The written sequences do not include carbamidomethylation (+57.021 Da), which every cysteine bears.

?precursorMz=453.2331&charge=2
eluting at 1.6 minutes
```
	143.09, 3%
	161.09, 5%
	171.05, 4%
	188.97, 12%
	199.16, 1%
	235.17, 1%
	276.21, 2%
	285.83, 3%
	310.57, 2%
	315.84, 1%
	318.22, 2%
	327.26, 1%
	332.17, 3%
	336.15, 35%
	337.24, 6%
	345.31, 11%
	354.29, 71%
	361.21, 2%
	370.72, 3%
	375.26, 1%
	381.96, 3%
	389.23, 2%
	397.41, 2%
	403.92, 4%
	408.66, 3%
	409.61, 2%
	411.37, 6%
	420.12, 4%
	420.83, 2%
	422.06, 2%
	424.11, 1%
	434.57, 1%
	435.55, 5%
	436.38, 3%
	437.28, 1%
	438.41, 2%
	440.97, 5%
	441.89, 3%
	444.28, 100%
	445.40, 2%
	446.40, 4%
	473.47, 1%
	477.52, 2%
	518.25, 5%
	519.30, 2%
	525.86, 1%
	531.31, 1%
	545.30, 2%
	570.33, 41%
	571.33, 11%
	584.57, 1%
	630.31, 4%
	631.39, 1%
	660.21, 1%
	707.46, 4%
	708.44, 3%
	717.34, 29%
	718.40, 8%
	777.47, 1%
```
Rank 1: STGDVAVEK (almost certain, 99%)
Modified residues: none
Formula: C37H64N10O16
Theoretical neutral mass: 904.4502 Da
Precursor mass error: +1.6 ppm
Matched intensity: 38%
Protein: Uncharacterized protein (Tb07.22O10.540, Q57XM5)
Protein positions: 212-220
Precursor neutral mass: 904.452 Da
Residues whose order the peaks leave open: S1-T2, G3-D4, A6-V7, E8-K9
Fragment annotation: y4+ 446.40 | y5+ 545.30 | y7+ 717.34 | b2+ 188.97 | b7+ 630.31 | b2-H2O+ 171.05 | a2+ 161.09 | parent-H2O++ 444.28 | b7+ iso1 631.39 | y7+ iso1 718.40

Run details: The sample is from Trypanosoma brucei brucei TREU927. Reduction (TCEP), alkylation (iodoacetamide), Lys-C and trypsin digestion, Sep-Pak tC18 cleanup; LC-MS/MS on LTQ Orbitrap Elite, 120,000 resolution MS1, ion trap fragmentation. Recorded for this sample: strain: TREU927; material: affinity-purified mitoribosomal small subunit assembly intermediate. The protease used was trypsin. The instrument in this experiment was LTQ Orbitrap Elite. Fragment m/z values are accurate only to about 0.5.